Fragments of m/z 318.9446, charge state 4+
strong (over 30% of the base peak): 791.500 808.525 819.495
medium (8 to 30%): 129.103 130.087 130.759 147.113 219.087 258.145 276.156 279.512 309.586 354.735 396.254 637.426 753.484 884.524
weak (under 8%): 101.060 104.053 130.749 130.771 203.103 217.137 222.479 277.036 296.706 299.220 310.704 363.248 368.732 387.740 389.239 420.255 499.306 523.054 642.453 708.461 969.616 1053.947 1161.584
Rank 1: RRLKAQMIEK [high]
Mods: none
Chemical formula: C54H101N19O14S
Monoisotopic mass: 1271.7496 Da
Backbone bonds with an ion: 4 of 9
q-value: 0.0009
From protein: Spectrin alpha chain, non-erythrocytic 1 (SPTAN1, Q13813)
Annotated peaks:
  147.11 y_1
  276.16 y_2
  389.24 y_3
  753.48 b_6
  884.52 b_7
  499.31 b_8++
  129.10 y_1-H2O
  130.09 y_1-NH3
  258.15 y_2-H2O
  368.73 b_6-NH3++
  104.05 immonium M

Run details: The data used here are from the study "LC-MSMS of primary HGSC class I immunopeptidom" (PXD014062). Sample from Homo sapiens. No protease was added before measurement. Instrument for these spectra: Q Exactive HF.